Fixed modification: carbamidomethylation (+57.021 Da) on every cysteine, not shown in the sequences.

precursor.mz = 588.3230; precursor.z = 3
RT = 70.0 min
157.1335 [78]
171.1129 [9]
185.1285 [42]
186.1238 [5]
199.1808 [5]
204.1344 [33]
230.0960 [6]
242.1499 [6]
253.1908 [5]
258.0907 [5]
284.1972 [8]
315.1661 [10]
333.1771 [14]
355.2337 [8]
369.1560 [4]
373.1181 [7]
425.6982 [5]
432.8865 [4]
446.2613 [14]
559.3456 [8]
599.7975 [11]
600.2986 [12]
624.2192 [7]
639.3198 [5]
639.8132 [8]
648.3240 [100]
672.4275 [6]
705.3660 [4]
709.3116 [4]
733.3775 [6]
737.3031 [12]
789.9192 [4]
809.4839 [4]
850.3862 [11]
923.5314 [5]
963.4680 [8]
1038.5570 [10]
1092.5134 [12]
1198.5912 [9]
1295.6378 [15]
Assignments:
a2: 157.1335
internal LG: 171.1129
b2: 185.1285
y2-H2O: 186.1238
y2: 204.1344
internal PC-CO: 230.0960
internal PC: 258.0907
internal LLG: 284.1972
y3-H2O: 315.1661
y3: 333.1771
b4: 355.2337
internal PCD: 373.1181
y4: 446.2613
y5: 559.3456
y10++: 599.7975
y10++ 13C: 600.2986
internal PCDNH: 624.2192
y11-H2O++: 639.3198
y11-NH3++: 639.8132
y11++: 648.3240
y6: 672.4275
y13++: 733.3775
internal PCDNHL: 737.3031
y14++: 789.9192
y7: 809.4839
y8: 923.5314
y9: 1038.5570
y10: 1198.5912
y11: 1295.6378
Call: ALLGLPCDNHLLLEGK, probability 99%
Mods: only the fixed ones | Error: +1.4 ppm | Matched intensity: 87% | Order taken from the database: A1-L2, G15-K16

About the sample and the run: Taxonomy: Entamoeba histolytica HM-1:IMSS. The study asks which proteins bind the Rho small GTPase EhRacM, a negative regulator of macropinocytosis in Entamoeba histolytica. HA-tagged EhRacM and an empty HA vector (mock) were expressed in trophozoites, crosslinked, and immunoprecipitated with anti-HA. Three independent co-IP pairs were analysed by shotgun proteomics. Sample details: strain: HM-1:IMSS; material: trophozoites; genotype: empty vector (pEhEx-HA mock); treatment: DSP crosslinking; medium: BIS medium; extract: anti-HA co-immunoprecipitation eluate. The protease here was trypsin. The instrument in this experiment was Orbitrap Fusion Lumos.